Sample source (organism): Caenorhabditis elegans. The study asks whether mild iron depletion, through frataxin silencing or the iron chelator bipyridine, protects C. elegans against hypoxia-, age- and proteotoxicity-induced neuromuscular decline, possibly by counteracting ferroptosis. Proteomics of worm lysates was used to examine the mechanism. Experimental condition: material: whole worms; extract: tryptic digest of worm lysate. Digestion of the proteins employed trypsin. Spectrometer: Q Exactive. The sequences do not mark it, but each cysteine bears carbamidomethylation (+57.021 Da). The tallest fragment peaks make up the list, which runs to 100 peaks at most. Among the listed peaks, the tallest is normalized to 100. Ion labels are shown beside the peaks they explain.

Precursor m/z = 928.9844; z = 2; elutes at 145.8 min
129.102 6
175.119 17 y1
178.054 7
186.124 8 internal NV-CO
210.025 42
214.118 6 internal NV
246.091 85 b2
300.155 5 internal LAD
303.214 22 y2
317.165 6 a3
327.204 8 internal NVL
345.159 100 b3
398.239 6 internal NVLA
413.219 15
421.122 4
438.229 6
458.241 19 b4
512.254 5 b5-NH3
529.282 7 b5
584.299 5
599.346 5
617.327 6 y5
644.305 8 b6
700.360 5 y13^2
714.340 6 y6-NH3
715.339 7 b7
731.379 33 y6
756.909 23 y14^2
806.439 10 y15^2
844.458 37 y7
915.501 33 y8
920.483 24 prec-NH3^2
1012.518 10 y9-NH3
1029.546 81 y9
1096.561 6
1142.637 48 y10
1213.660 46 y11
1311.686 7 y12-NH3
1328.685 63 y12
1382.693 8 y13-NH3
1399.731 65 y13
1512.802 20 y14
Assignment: MNVLADALNAINNAEKR - 99%
Modified residues: none
Formula: C77H133N25O26S
Theoretical neutral mass: 1855.9574 Da
Explained intensity: 90%
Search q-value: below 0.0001
Neutral mass: 1855.954 Da